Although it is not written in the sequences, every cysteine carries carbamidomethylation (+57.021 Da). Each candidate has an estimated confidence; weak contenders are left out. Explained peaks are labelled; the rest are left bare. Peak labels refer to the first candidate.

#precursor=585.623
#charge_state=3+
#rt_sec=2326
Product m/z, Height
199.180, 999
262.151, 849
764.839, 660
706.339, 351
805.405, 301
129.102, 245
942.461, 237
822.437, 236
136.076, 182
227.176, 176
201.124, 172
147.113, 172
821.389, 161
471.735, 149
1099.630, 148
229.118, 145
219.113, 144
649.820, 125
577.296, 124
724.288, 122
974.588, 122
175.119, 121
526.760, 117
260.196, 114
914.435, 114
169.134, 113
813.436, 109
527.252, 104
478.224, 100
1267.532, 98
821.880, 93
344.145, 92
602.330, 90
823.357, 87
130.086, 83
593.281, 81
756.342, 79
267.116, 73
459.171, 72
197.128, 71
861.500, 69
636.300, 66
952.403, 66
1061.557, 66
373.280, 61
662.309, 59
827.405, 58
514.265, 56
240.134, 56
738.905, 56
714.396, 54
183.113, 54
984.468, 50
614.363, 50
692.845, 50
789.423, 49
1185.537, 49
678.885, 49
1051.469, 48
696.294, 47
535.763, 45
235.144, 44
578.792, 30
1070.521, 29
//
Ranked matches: unidentified

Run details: The proteins were cleaved with trypsin. What were the spectra measured on? Q Exactive HF.